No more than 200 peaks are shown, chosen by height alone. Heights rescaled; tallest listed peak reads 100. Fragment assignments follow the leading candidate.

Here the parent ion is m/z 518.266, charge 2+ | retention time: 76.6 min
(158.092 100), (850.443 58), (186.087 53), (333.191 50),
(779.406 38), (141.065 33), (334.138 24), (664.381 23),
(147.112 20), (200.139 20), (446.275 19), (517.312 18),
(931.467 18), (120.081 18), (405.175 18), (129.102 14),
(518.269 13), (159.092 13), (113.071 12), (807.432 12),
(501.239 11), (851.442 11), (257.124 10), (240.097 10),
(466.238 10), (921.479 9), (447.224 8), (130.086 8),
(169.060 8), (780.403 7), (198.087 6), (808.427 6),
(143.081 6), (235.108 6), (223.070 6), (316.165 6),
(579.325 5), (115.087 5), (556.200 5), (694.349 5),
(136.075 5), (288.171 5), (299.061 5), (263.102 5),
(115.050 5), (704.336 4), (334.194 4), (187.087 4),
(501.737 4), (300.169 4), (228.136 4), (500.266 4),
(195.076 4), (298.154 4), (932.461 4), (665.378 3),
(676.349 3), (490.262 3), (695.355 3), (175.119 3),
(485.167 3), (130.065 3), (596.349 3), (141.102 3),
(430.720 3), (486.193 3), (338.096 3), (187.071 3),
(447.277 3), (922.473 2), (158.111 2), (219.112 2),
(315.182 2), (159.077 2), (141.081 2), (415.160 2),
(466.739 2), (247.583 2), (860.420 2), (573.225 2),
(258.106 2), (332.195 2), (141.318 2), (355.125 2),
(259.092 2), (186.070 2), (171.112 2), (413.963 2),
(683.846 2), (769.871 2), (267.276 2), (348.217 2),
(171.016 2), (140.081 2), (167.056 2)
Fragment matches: int AA-CO (115.087), Imm-F (120.081), y1-H2O (129.102), y1-NH3 (130.086), int AA (143.081), y1 (147.112), a2 (158.092), int AD-CO (159.077), Imm-W (159.092), b2-NH3 (169.060), b2 (186.087), int AD (187.071), int FA (219.112), int DF-CO (235.108), b3-NH3 (240.097), b3 (257.124), int AAD (258.106), int DF (263.102), int LW (300.169), y2-H2O (315.182), y2-NH3 (316.165), int FAL (332.195), y2 (333.191), int ADF (334.138), y2 isotope (334.194), b4-NH3 (355.125), int AADF (405.175), y3 (446.275), int DFAL (447.224), y3 isotope (447.277), p++ (518.269), b6-NH3 (573.225), y5 (664.381), y5 isotope (665.378), y6 (779.406), y6 isotope (780.403), y7 (850.443), y7 isotope (851.442), y8 (921.479)
Suggested sequence: NAADFALWK
Confidence: 99%
Elemental formula: C49H70N12O13 | Calculated monoisotopic mass: 1034.5185 Da | Explained intensity: 67% | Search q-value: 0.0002 | Measured neutral mass: 1034.517 Da | Residues whose order the peaks leave open: F5-A6

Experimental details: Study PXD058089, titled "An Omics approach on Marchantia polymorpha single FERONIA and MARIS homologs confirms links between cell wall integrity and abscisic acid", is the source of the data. Material from Marchantia polymorpha was analysed. The sample: run type: fraction series; material: thallus with rhizoids; pooled conditions: Tak-1, Tak-2, Mpfer-1, Mpmri-1; extract: strong cation exchange fractionation; fraction: SCX fraction 8. The proteins had been digested by trypsin. Instrument = Q Exactive Plus; fragmentation = HCD.